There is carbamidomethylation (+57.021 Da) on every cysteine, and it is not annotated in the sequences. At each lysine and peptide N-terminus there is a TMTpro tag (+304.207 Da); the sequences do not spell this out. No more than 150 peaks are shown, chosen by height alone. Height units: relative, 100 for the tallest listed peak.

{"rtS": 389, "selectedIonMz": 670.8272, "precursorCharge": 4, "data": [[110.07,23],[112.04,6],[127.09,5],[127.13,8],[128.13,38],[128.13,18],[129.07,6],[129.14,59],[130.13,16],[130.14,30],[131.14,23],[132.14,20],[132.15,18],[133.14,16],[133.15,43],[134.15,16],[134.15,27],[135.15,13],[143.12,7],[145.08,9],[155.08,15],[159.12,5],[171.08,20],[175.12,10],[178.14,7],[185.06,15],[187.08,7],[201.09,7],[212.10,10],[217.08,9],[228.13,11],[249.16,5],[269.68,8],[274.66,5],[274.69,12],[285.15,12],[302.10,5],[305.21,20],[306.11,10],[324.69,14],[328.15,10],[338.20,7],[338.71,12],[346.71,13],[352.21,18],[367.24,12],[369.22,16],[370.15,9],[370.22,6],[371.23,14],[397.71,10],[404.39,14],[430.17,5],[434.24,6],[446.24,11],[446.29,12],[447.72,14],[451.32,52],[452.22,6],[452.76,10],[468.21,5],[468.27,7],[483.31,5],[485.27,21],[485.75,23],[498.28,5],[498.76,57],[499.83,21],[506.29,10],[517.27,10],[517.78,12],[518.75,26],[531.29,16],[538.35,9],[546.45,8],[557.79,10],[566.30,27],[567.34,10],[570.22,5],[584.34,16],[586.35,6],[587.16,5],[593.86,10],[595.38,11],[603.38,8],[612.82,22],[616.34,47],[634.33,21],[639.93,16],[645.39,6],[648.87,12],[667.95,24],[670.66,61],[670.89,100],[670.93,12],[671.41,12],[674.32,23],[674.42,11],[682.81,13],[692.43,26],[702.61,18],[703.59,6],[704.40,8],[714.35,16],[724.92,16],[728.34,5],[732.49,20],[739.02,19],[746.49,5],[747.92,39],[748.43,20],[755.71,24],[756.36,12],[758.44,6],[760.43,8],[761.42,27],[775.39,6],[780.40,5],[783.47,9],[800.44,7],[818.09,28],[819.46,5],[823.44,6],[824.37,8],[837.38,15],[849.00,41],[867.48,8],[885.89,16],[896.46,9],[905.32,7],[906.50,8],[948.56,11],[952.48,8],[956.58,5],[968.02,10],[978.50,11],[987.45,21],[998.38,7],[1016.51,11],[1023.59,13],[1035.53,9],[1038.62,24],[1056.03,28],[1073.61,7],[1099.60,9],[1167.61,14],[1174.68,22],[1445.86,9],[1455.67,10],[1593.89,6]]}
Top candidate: YVHYEIDACMDSEAPGSK (near certain, 99%)
Elemental formula: C104[13C]14H180N24[15N]4O38S2 | Calculated mass: 2679.2806 Da | Mass error: -0.3 ppm | Matched intensity: 30% | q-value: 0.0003 | Taxon: Homo sapiens | Precursor neutral mass: 2679.280 Da
Marked peaks: imm. H at 110.07, reporter ion at 127.13, reporter ion at 128.13, reporter ion at 128.13, reporter ion at 129.14, reporter ion at 130.13, reporter ion at 130.14, reporter ion at 131.14, reporter ion at 132.14, reporter ion at 132.15, reporter ion at 133.14, reporter ion at 133.15, reporter ion at 134.15, reporter ion at 134.15, reporter ion at 135.15, y2++ at 269.68, whole tag at 305.21, y4-NH3++ at 338.20, y4++ at 346.71, b4++ at 434.24, y1 at 451.32, b1 at 468.27, b5++ at 498.76, y2 at 538.35, b2 at 567.34, y3 at 595.38, b7++ at 612.82, y4-H2O at 674.42, y4 at 692.43, b3 at 704.40, b9++ at 728.34, b4 at 867.48, b12-H2O++ at 885.89, b5-H2O at 978.50, b9 at 1455.67

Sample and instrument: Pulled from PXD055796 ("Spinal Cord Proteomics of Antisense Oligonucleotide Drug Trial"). Organism of origin: Homo sapiens. The proteins underwent trypsin digestion. Which instrument and fragmentation? Orbitrap Astral and HCD.